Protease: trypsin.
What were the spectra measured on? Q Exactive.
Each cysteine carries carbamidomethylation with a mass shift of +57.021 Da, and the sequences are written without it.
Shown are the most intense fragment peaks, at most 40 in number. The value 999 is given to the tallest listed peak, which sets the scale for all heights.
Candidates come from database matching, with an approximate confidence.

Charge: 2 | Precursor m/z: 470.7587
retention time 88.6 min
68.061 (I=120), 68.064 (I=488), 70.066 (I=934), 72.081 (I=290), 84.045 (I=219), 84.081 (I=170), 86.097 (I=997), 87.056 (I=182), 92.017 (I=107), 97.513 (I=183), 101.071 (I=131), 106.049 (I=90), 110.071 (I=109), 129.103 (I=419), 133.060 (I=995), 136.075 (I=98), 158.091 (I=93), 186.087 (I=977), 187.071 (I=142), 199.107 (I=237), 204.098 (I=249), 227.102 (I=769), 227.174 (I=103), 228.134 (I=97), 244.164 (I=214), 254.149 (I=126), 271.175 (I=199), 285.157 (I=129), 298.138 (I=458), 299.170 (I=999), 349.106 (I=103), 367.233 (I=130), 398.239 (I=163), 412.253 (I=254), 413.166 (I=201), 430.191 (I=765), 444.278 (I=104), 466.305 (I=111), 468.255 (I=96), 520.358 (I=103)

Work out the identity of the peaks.
133.060 (y_1 +N) | 204.098 (y_2 +A) | 430.191 (y_4 +PE) | 186.087 (b_2 +AN) | 299.170 (b_3 +I) | 412.253 (b_4 +L) | 187.071 (y_2-NH3) | 413.166 (y_4-NH3) | 158.091 (a_2) | 271.175 (a_3) | 199.107 (int PE-CO) | 227.102 (int PE) | 227.174 (int IL) | 228.134 (int NI) | 298.138 (int PEA) | 70.066 (imm. P) | 72.081 (imm. V) | 84.045 (imm. E-H2O) | 86.097 (imm. L/I) | 87.056 (imm. N)

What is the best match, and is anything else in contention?
ANILVPEAN
Confidence: 99%

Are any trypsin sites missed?
None were missed.

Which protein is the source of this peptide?
dihydrolipoyllysine-residue acetyltransferase (ECC02_005820, A0A7J6Y4U5, Trypanosoma cruzi), residues 305 to 313; the same sequence is also encoded elsewhere (other genes: 1).

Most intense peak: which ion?
Identity of m/z 299.170: b_3 - the first 3 residues (ANI), charge 1+.

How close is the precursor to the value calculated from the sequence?
A theoretical m/z of 470.7585 puts the error at +0.3 ppm.